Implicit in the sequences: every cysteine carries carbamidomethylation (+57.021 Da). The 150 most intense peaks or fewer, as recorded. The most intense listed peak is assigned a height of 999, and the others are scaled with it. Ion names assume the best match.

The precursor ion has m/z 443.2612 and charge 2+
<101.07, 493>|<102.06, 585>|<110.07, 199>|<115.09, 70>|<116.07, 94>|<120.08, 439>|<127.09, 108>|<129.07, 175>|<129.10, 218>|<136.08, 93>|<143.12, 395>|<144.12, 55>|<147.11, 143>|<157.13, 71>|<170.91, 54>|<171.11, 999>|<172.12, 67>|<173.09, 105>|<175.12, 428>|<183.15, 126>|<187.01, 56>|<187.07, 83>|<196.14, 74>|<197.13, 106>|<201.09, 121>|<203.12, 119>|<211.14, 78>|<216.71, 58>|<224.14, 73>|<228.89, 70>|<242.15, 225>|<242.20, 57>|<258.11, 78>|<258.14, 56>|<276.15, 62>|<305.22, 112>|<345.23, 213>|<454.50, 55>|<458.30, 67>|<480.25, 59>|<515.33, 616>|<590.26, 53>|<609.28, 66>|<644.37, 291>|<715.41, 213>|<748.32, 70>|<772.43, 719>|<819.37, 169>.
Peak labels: 175.12 (y1) | 345.23 (y3) | 458.30 (y4) | 515.33 (y5) | 644.37 (y6) | 715.41 (y7) | 772.43 (y8) | 171.11 (b2) | 242.15 (b3) | 224.14 (b3-H2O) | 143.12 (a2) | 101.07 (GA-CO internal) | 129.07 (GA internal) | 173.09 (AE-CO internal) | 187.07 (EG internal) | 201.09 (AE internal) | 258.11 (GAE internal) | 102.06 (imm E) | 144.12 (a2 13C) | 172.12 (b2 13C)
Proposed peptide: LGAEGIAVR
Confidence in the match: secure
Chemical formula: C38H68N12O12
Calculated mass: 884.5080 Da
Mass error: -0.1 ppm
Bond coverage: 7 of 8
From protein: 5-oxoprolinase subunit A (pxpA, Q0KFE3)
Residues: 235-243
Protein's organism: Cupriavidus necator
Observed mass: 884.508 Da
Residues whose order the peaks leave open: A7-V8

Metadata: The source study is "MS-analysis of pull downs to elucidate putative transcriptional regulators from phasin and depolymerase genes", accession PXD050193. Source species: Cupriavidus necator H16. Promoter pull-down assays with crude protein extracts of a Ralstonia eutropha (Cupriavidus necator) H16-derived PHA copolymer-producing strain were used to find putative transcriptional regulators of the phasin gene phaP1 and the depolymerase genes phaZ3 and phaZ5. Extracts came from the growth phase (24 h, basal PHA) and the PHA-accumulation phase (72 h) on canola oil. Conditions of this sample: strain: Re2058/pCB113 (derived from H16); material: promoter pull-down eluate from crude protein extract; medium: mineral salts medium with canola oil and urea; treatment: promoter DNA pull-down. Protein cleavage by trypsin. Note that the instrument was Q Exactive HF. The software merged each recognised isotope cluster into one peak at charge 1.